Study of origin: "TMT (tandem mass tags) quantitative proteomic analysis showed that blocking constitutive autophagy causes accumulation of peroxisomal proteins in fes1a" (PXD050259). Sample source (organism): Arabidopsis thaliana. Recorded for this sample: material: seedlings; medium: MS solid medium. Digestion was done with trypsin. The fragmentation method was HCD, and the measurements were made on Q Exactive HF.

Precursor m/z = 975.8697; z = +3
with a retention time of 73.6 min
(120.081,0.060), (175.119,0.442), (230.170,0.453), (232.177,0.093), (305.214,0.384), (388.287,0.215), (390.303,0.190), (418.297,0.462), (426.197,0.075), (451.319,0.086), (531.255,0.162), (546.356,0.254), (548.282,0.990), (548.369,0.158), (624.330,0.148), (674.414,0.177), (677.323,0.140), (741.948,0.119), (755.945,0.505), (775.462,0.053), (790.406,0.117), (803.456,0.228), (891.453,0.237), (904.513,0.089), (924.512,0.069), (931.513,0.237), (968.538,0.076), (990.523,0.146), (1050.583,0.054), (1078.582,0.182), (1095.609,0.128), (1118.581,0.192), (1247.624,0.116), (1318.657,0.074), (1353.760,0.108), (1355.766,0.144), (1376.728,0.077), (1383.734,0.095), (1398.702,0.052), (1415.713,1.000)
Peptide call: [+304.2071]-LQQEQFK[+304.2071]PAEQVTLEPFER - near certain, 99%
Bonds covered: 16 of 18
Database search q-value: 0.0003
Measured neutral mass: 2924.587 Da
Residues whose order the peaks leave open: P16-E18
Ion assignments: 120.08 imm(F); 175.12 y1; 305.21 whole tag; 390.30 a1; 418.30 b1; 426.20 internal-PAEQ; 531.26 y4-NH3; 546.36 b2; 548.28 y4; 674.41 b3; 677.32 y5; 755.95 b7^2+; 775.46 a4; 790.41 y6; 803.46 b4; 891.45 y7; 904.51 b10^2+; 924.51 y13^2+; 931.51 b5; 968.54 b11^2+; 990.52 y8; 1050.58 a6; 1078.58 b6; 1118.58 y9; 1247.62 y10; 1318.66 y11; 1415.71 y12